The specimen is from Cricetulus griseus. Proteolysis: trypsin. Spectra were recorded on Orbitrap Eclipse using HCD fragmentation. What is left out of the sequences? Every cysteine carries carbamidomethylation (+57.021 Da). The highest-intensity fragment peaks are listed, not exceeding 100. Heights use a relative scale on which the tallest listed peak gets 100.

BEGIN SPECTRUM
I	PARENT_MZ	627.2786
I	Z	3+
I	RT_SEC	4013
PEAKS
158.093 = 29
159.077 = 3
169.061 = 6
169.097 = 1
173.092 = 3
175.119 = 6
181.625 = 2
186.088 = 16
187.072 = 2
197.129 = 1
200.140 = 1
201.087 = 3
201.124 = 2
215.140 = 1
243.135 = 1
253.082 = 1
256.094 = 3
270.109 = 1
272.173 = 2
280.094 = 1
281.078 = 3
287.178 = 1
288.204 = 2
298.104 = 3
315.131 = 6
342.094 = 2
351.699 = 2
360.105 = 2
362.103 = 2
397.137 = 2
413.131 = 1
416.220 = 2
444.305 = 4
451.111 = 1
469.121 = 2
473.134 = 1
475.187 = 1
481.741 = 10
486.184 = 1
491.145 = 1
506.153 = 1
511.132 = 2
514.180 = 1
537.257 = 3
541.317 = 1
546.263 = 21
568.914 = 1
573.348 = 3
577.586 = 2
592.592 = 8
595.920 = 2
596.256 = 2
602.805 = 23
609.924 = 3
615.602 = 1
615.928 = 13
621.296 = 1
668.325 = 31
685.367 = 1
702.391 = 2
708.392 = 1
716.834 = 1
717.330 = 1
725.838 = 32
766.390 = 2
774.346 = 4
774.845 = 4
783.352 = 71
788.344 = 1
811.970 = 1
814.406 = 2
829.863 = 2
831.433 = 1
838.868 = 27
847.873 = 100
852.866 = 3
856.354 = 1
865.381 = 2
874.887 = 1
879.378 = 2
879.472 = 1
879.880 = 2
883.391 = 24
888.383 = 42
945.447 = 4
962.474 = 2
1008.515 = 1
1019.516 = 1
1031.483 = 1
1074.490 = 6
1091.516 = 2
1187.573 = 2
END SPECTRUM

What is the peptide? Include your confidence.
NAEDDMIEMEEERLR
Certainty: 99%

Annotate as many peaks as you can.
158.09	a2
169.06	b2-NH3
173.09	int AE-CO
175.12	y1
186.09	b2
201.09	int AE
215.14	int IE-CO
243.14	int IE
287.18	y4++
288.20	y2
298.10	b3-NH3
315.13	b3
342.09	int EDD-H2O
351.70	y5++
360.11	int EDD
362.10	int DDM
413.13	b4-NH3
416.22	y6++
444.31	y3
475.19	int DDMI
481.74	y7++
491.15	int EDDM
537.26	y8-H2O++
546.26	y8++
573.35	y4
602.81	y9++
668.33	y10++
685.37	y5-NH3
702.39	y5
716.83	y11-H2O++
717.33	y11-NH3++
725.84	y11++
774.35	y12-H2O++
774.85	y12-NH3++
783.35	y12++
814.41	y6-NH3
831.43	y6
838.87	y13-H2O++
847.87	y13++
874.89	y14-NH3++
883.39	y14++
945.45	y7-NH3
962.47	y7
1074.49	y8-NH3
1091.52	y8
1187.57	y9-NH3